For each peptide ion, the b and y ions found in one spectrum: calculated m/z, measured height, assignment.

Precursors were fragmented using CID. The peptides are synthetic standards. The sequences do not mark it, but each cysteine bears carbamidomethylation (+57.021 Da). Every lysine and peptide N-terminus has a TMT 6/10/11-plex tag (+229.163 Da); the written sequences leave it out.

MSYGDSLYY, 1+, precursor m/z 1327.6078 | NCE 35
448.243(5) <b2>
611.306(7) <b3>
668.328(7) <b4>
783.354(100) <b5>
870.386(35) <b6>
967.404(1) <y8>
983.471(65) <b7>
1146.534(86) <b8>

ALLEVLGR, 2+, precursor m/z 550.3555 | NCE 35
175.119(9) <y1>
232.140(3) <y2>
301.207(23) <b1>
345.224(4) <y3>
414.291(24) <b2>
444.293(73) <y4>
527.375(27) <b3>
573.336(12) <y5>
656.418(100) <b4>
686.420(26) <y6>
755.486(64) <b5>
799.504(35) <y7>
868.570(35) <b6>
925.592(23) <b7>

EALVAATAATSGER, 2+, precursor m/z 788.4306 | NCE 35
359.213(34) <b1>
361.183(2) <y3>
430.250(55) <b2>
432.215(1) <y9++>
448.215(4) <y4>
543.334(85) <b3>
549.263(6) <y5>
620.300(13) <y6>
642.402(70) <b4>
691.337(18) <y7>
713.440(63) <b5>
863.422(44) <y9>
885.524(15) <b7>
934.459(100) <y10>
956.561(7) <b8>
1027.599(18) <b9>
1033.527(74) <y11>
1128.646(6) <b10>
1146.611(31) <y12>
1215.678(1) <b11>
1217.648(39) <y13>
1401.742(11) <b13>

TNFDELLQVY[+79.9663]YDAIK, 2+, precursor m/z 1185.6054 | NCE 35
376.276(45) <y1>
445.261(5) <b2>
489.360(22) <y2>
560.397(39) <y3>
590.796(14) <y7++>
592.329(5) <b3>
654.826(13) <y8++>
675.424(14) <y4>
707.356(42) <b4>
711.368(4) <y9++>
767.910(6) <y10++>
832.431(15) <y11++>
836.399(35) <b5>
838.487(26) <y5>
889.944(14) <y12++>
949.483(69) <b6>
963.479(25) <y13++>
1020.500(82) <y14++>
1062.567(90) <b7>
1081.517(100) <y6>
1190.625(27) <b8>
1289.694(53) <b9>
1308.644(11) <y8>
1421.728(44) <y9>
1532.724(19) <b10>
1534.812(17) <y10>
1663.855(10) <y11>
1695.787(22) <b11>
1778.881(5) <y12>
1810.814(30) <b12>
1881.851(8) <b13>
1925.950(4) <y13>
1994.935(21) <b14>

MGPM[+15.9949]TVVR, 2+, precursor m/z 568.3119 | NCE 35
175.119(51) <y1>
237.655(3) <y4++>
274.187(5) <y2>
311.173(2) <y5++>
359.699(4) <y6++>
361.211(67) <b1>
373.256(39) <y3>
388.210(7) <y7++>
418.232(40) <b2>
474.303(11) <y4>
515.285(51) <b3>
621.339(5) <y5>
662.320(14) <b4>
718.392(18) <y6>
763.368(20) <b5>
775.413(79) <y7>
862.436(52) <b6>
961.505(100) <b7>

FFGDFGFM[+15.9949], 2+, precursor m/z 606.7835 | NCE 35
313.122(18) <y2>
370.143(20) <y3>
377.239(6) <b1>
517.212(19) <y4>
524.307(21) <b2>
581.328(5) <b3>
632.238(2) <y5>
689.260(3) <y6>
696.355(17) <b4>
836.328(4) <y7>
843.424(39) <b5>
900.445(33) <b6>
1047.514(100) <b7>

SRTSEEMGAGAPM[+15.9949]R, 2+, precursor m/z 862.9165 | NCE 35
317.202(4) <b1>
338.166(7) <y7++>
419.207(6) <y3>
473.303(20) <b2>
490.244(6) <y4>
525.758(2) <b7++>
547.266(4) <y5>
554.269(6) <b8++>
574.351(6) <b3>
589.787(6) <b9++>
618.303(13) <y6>
653.817(15) <b11++>
661.383(7) <b4>
675.324(6) <y7>
702.343(15) <b12++>
704.819(11) <y13++>
775.861(17) <b13++>
790.426(100) <b5>
806.365(70) <y8>
919.468(89) <b6>
935.407(46) <y9>
1050.509(13) <b7>
1064.450(2) <y10>
1107.530(7) <b8>
1151.482(6) <y11>
1178.567(11) <b9>
1235.589(17) <b10>
1252.530(13) <y12>
1306.626(57) <b11>
1550.714(13) <b13>

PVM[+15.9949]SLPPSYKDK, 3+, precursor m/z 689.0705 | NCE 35
376.276(55) <y1>
424.784(6) <y3++>
426.291(14) <b2>
491.303(9) <y2>
506.316(8) <y4++>
549.832(5) <y5++>
573.327(12) <b3>
598.358(13) <y6++>
646.884(100) <y7++>
660.359(14) <b4>
703.426(13) <y8++>
746.942(17) <y9++>
773.443(29) <b5>
787.954(6) <b10++>
820.460(13) <y10++>
845.468(60) <b11++>
848.561(4) <y3>
870.496(5) <b6>
1011.624(3) <y4>
1098.656(3) <y5>
1195.709(6) <y6>
1217.644(1) <b9>
1292.761(19) <y7>

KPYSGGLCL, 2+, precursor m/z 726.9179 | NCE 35
292.133(8) <y2>
405.217(1) <y3>
467.792(8) <b4++>
496.302(6) <b5++>
524.813(36) <b6++>
581.355(38) <b7++>
587.428(56) <b1>
606.292(3) <y6>
661.371(100) <b8++>
847.544(6) <b3>
866.408(33) <y8>
934.576(3) <b4>
991.598(3) <b5>
1048.619(8) <b6>
1161.703(20) <b7>